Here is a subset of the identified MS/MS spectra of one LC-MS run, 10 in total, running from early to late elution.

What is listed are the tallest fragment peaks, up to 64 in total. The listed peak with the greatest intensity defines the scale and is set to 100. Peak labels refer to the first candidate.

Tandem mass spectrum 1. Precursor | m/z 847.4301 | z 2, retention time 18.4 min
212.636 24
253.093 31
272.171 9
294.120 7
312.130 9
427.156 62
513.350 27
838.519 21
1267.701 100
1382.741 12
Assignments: internal-HD 253.093, y2 272.171, b3-H2O 294.120, b3 312.130, b4 427.156, y4 513.350, y7 838.519, y12 1267.701, y13 1382.741
Possible sequences:
1. SSHDPSSSAPIDIKPR | probable, 90%

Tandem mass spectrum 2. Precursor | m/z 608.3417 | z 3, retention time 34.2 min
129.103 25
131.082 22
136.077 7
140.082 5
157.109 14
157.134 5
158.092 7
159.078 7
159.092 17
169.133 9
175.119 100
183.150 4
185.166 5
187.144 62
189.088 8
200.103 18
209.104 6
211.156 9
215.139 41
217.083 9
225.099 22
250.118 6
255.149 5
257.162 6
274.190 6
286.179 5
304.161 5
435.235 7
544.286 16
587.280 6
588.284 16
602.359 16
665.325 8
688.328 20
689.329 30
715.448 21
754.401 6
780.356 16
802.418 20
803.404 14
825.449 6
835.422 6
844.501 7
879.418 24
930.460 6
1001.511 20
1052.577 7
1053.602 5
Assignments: y1-H2O 157.109, y1-NH3 158.092, y1 175.119, y2-NH3 257.162, y2 274.190, y6 602.359, y7 715.448, b6-NH3 754.401, b7-NH3 825.449, y8 844.501, y10 1052.577
Possible sequences:
1. RVPFRDAHEISGALVR | probable, 90%

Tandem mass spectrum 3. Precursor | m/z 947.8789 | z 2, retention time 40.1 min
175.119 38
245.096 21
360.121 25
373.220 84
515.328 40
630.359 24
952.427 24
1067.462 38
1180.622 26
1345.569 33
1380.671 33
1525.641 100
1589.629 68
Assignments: y1 175.119, internal-M(ox)P 245.096, internal-PM(ox)D 360.121, y3 373.220, y8 952.427, y9 1067.462, y11 1345.569, y13-CH4SO 1525.641, y13 1589.629
Possible sequences:
1. ASM(ox)PM(ox)DYDDTESFPTR | probable, 90%

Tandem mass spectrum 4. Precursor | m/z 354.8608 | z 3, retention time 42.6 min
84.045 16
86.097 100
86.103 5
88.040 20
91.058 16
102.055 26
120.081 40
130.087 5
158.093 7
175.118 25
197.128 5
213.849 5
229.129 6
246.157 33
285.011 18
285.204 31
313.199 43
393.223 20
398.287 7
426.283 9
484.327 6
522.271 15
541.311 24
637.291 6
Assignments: immonium E-H2O 84.045, immonium L/I 86.097, immonium D 88.040, immonium E 102.055, immonium F 120.081, y1-NH3 158.093, y1 175.118, y2-NH3 229.129, y2 246.157, a3 285.204, b3 313.199, y3 393.223, a4 398.287, b4 426.283, y4 522.271, b5 541.311, y5 637.291
Possible sequences:
1. RGVLDEFAR | secure, 99%

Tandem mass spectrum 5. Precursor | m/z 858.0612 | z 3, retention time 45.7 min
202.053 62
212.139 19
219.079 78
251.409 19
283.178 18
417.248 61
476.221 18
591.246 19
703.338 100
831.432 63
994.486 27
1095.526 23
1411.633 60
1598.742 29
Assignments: b2 219.079, b3-CH4SO 283.178, y3 417.248, b4 476.221, b5 591.246, y6 703.338, y7 831.432, y8 994.486, y9 1095.526, y13 1411.633
Possible sequences:
1. AM(ox)KEDGVDIWGDGSTYKGNDIER | probable, 90%

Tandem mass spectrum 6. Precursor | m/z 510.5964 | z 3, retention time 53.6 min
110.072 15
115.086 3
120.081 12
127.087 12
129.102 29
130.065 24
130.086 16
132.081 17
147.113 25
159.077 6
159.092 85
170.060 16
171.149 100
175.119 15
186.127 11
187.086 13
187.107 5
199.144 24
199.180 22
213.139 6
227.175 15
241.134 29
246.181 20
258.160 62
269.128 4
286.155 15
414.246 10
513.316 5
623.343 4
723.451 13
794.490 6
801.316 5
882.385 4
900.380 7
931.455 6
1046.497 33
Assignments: immonium H 110.072, immonium F 120.081, y1-H2O 129.102, y1-NH3 130.086, y1 147.113, immonium W 159.092, a2 171.149, b2 199.144, y2 246.181, internal-VW-CO 258.160, internal-VW 286.155, y5 623.343, y9 931.455, y10 1046.497
Possible sequences:
1. VVWVDGGGHTFEVK | probable, 90%
Further peaks fit a co-eluting peptide: LIAPIVPAAR, charge 2, m/z 510.83; its peaks: y1 175.119, b2 227.175, y4 414.246, y5 513.316, y7 723.451, y8 794.490

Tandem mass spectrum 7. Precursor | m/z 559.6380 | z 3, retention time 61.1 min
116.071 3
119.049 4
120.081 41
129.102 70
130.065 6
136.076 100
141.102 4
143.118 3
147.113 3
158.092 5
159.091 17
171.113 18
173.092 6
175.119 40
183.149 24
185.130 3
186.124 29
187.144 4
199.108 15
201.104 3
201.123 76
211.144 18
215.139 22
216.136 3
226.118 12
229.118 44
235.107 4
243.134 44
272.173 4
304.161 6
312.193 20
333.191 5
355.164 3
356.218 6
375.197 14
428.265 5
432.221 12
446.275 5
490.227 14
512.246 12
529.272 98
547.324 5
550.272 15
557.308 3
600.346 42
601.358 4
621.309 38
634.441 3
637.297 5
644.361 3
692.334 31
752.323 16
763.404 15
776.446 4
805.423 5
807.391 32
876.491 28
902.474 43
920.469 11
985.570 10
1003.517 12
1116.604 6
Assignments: immonium F 120.081, immonium Y 136.076, y1-NH3 158.092, internal-TP-CO 171.113, y1 175.119, internal-PL-CO 183.149, internal-GK 186.124, internal-LT-CO 187.144, internal-TP 199.108, a2 201.123, internal-PL 211.144, internal-LT 215.139, internal-PQ 226.118, b2 229.118, y2 304.161, internal-LTP 312.193, internal-FGK 333.191, internal-PQE 355.164, y3 432.221, internal-FGKL 446.275, y4-NH3 512.246, y4 529.272, y5 692.334, y6 805.423, y7 902.474, b9 985.570, y8 1003.517, y9 1116.604
Possible sequences:
1. VEFGKLTPLYPQER | secure, 99%

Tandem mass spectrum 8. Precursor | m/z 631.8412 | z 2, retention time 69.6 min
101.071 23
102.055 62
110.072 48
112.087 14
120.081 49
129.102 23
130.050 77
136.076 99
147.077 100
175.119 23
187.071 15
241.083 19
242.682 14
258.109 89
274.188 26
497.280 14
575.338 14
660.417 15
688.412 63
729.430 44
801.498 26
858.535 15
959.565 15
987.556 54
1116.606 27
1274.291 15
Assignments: immonium Q 101.071, immonium E 102.055, immonium R-NH3 112.087, immonium F 120.081, y1-NH3 130.050, y1 147.077, internal-GE 187.071, y2-H2O 258.109, b5 575.338, a6 660.417, b6 688.412, b7 801.498, b8 858.535, a9 959.565, b9 987.556, b10 1116.606
Possible sequences:
1. FRVTAILGEEQ | secure, 99%

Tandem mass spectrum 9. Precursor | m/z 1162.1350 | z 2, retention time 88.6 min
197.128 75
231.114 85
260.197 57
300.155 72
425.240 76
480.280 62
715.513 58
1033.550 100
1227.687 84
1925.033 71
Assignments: internal-PV 197.128, b2 231.114, y2 260.197, internal-PVLD 425.240, y6 715.513, y11 1227.687, y17 1925.033
Possible sequences:
1. MVAPVLDEIQADNPDKITILK | probable, 90%

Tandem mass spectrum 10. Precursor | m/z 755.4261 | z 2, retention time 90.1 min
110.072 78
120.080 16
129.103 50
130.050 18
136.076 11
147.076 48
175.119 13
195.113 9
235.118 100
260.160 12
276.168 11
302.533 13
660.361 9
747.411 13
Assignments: immonium H 110.072, immonium F 120.080, y1-NH3 130.050, y1 147.076, b2 235.118, y2 260.160, internal-FK 276.168, b7 747.411
Possible sequences:
1. HPSLAQIFKEVIQ | probable, 90%

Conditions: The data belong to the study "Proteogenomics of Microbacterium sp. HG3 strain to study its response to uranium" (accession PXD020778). Organism(s): Microbacterium sp. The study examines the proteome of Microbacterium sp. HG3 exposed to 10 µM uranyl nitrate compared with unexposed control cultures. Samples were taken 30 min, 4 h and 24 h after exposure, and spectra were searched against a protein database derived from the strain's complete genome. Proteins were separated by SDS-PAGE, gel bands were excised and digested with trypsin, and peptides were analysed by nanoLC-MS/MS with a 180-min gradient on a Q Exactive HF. The sample: strain: HG3. Proteins were cut into peptides with trypsin. What were the spectra measured on? Q Exactive HF.